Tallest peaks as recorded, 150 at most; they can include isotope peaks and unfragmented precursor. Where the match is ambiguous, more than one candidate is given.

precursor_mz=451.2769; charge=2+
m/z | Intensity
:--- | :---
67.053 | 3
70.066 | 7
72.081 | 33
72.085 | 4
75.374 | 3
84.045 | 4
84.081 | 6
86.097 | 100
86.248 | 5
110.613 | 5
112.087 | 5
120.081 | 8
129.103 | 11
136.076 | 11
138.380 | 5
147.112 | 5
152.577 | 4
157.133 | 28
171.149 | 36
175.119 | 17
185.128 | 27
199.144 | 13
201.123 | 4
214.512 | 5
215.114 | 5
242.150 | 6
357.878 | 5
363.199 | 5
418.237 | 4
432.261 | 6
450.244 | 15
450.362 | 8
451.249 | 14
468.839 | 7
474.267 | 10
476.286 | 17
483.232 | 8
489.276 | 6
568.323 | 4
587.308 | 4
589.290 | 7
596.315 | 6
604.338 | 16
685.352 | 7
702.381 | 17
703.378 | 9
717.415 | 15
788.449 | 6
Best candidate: IALQLSTR
How sure: 99%
Mods: none | Formula: C39H72N12O12 | Explained intensity: 46% | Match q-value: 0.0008 | Protein: Uncharacterized protein (ASPBRDRAFT_129606, A0A1L9UDM2) | Neutral mass: 900.539 Da | Residues the ladder does not order: S6-T7
Assigned peaks:
84.05 immonium Q-NH3
86.10 immonium L/I
112.09 immonium R-NH3
157.13 a(2)+
175.12 y(1)+
185.13 b(2)+
201.12 internal LS
242.15 internal LQ
363.20 y(3)+
476.29 y(4)+
587.31 y(5)-NH3+
604.34 y(5)+
717.42 y(6)+
788.45 y(7)+

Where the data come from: Derived from Aspergillus brasiliensis CBS 101740. Sample conditions: strain: CBS 101740; material: conidia; treatment: untreated control; dose: 0 J/cm2. Digest: trypsin. Mass spectrometer: Q Exactive HF.